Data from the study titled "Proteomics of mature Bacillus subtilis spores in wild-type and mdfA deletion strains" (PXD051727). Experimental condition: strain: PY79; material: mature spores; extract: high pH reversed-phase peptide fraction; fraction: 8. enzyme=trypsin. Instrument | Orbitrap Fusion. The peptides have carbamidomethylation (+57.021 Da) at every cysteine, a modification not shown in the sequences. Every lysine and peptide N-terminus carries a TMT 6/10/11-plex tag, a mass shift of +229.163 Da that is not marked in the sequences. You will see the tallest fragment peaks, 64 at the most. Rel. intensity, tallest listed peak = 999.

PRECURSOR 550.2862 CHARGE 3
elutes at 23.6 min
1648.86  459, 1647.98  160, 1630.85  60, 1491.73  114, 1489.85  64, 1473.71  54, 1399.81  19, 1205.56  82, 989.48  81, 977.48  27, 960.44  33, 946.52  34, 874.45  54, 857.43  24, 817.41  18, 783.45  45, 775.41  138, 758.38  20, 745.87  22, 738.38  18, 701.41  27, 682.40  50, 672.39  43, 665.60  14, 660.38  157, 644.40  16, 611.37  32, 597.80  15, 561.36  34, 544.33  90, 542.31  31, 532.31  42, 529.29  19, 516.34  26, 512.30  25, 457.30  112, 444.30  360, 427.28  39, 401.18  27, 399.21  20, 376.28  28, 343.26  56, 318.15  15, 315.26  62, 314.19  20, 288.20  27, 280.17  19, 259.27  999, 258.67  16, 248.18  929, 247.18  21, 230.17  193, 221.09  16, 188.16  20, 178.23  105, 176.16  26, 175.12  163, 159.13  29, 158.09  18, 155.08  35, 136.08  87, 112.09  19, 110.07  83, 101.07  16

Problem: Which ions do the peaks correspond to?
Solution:
| m/z | ion |
|---|---|
| 175.12 | y1 |
| 444.30 | y3 |
| 280.17 | y4²⁺ |
| 660.38 | y5 |
| 775.41 | y6 |
| 977.48 | y8 |
| 343.26 | b1 |
| 457.30 | b2 |
| 544.33 | b3 |
| 672.39 | b4 |
| 874.45 | b6 |
| 989.48 | b7 |
| 1205.56 | b9 |
| 158.09 | y1-NH3 |
| 314.19 | y2-NH3 |
| 427.28 | y3-NH3 |
| 542.31 | y4-NH3 |
| 758.38 | y6-NH3 |
| 960.44 | y8-NH3 |
| 857.43 | b6-NH3 |
| 315.26 | a1 |
| 516.34 | a3 |
| 1648.86 | precursor |
| 101.07 | immonium Q |
| 112.09 | immonium R-NH3 |
| 230.17 | intact tag |

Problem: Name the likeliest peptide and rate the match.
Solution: LNSQSDDTDIRR (confident)